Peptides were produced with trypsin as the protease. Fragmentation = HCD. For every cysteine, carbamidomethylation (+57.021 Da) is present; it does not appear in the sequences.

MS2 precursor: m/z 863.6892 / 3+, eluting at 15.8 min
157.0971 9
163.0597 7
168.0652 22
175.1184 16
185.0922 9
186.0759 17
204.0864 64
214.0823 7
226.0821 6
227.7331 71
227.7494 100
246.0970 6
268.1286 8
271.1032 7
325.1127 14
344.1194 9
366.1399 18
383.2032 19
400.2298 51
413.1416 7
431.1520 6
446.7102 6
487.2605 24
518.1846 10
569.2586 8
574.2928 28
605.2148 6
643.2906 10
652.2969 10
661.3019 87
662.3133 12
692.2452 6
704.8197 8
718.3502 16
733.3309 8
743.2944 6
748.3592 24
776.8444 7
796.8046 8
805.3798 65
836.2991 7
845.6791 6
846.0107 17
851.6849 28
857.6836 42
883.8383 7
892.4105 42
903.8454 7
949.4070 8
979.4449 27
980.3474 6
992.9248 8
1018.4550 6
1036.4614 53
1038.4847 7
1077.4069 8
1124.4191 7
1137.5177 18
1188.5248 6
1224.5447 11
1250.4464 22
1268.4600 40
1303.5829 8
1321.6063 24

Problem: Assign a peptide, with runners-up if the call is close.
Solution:
* GGGGN[Deamidated]SSSSGSGSGSGSPSTGSSGSSSSPGAR (confidence 90%)

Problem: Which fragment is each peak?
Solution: 157.0971 [internal SP-CO], 175.1184 [y1], 185.0922 [internal SP], 344.1194 [b5], 383.2032 [y4-NH3], 400.2298 [y4], 413.1416 [b6-H2O], 431.1520 [b6], 446.7102 [y10++], 487.2605 [y5], 518.1846 [b7], 569.2586 [y13++], 574.2928 [y6], 605.2148 [b8], 652.2969 [y15-H2O++], 661.3019 [y15++], 692.2452 [b9], 704.8197 [y16++], 733.3309 [y17++], 748.3592 [y8], 776.8444 [y18++], 805.3798 [y9], 836.2991 [b11], 857.6836 [precursor-H2O+++], 892.4105 [y10], 949.4070 [y23++], 979.4449 [y11], 980.3474 [b13], 992.9248 [y24++], 1018.4550 [y12-H2O], 1036.4614 [y12], 1124.4191 [b15], 1137.5177 [y13], 1224.5447 [y14], 1250.4464 [b17-H2O], 1268.4600 [b17], 1303.5829 [y15-H2O], 1321.6063 [y15]

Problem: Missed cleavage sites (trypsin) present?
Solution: Missed sites: 0.

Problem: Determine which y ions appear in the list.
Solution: y1, y4, y5, y6, y8, y9, y10, y11, y12, y13, y14, y15, y16, y17, y18, y23 and y24.

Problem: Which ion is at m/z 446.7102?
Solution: m/z 446.7102 = y10++; the last 10 residues (SGSSSSPGAR), charge 2+.